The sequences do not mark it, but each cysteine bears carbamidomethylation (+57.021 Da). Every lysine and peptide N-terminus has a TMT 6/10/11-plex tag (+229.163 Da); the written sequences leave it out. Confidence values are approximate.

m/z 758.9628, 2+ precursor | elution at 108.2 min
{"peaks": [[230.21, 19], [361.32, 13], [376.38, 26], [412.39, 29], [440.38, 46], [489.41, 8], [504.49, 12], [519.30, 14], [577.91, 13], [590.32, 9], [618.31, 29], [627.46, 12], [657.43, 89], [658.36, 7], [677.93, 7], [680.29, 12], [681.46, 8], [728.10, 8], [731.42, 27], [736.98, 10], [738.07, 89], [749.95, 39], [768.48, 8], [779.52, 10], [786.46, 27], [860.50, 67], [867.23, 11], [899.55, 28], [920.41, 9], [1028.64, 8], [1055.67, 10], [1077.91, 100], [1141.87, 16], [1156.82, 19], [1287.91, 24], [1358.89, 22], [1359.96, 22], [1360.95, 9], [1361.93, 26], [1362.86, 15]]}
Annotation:
376.38  y(1)
489.41  y(2)
657.43  y(4)
786.46  y(5)
899.55  y(6)
1055.67  y(8)
1156.82  y(9)
361.32  b(1)
519.30  b(3)
618.31  b(4)
731.42  b(5)
860.50  b(6)
1028.64  b(8)
1141.87  b(9)
768.48  y(5)-H2O
590.32  a(4)
749.95  p-H2O 2+
658.36  y(4) 13C
Interpretation: MTGVLEPALK, 99%
Chemical formula: C63[13C]8H123N13[15N]2O18S
Mass error: +0.7 ppm
Cleavages seen: 8 of 9

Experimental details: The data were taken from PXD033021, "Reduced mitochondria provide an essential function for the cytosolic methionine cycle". This one is from Paratrimastix pyriformis. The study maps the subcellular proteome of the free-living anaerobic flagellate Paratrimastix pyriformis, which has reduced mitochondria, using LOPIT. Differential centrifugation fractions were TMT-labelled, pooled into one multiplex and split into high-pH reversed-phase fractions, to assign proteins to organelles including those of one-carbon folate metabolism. Conditions of this sample: material: cells; tmt channels: differential centrifugation subcellular fractions (LOPIT). The peptides result from digestion with trypsin. MS/MS on Orbitrap Fusion, fragmentation by CID. Expect fragment mass errors of up to 0.5 m/z.